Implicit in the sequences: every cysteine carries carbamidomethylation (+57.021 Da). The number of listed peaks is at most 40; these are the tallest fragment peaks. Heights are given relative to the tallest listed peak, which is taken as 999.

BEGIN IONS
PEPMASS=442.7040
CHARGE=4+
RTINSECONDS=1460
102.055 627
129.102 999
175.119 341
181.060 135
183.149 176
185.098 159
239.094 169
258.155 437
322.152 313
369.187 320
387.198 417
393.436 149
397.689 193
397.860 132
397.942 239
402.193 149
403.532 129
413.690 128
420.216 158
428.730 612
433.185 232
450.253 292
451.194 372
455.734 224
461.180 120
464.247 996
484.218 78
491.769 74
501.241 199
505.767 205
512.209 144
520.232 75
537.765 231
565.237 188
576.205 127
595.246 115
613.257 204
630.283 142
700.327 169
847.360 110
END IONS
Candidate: KVEEVRDAM(ox)ENEM(ox)R [high, 99%]
Precursor mass error: -3.3 ppm
Intensity explained: 53%
Labelled peaks: y1 (175.119) | y2 (322.152) | y3 (451.194) | y4 (565.237) | b7(2+) (428.730) | b8(2+) (464.247) | b9(2+) (537.765) | y2-CH4SO (258.155) | y3-CH4SO (387.198) | y3-H2O (433.185) | y4-CH4SO (501.241) | y5-CH4SO (630.283) | b7-NH3(2+) (420.216) | b8-NH3(2+) (455.734) | Imm-E (102.055)

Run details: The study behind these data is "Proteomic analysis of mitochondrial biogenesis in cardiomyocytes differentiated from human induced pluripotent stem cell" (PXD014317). Species in the dataset: Homo sapiens and Mus musculus. The digestion used trypsin. Acquired on Q Exactive.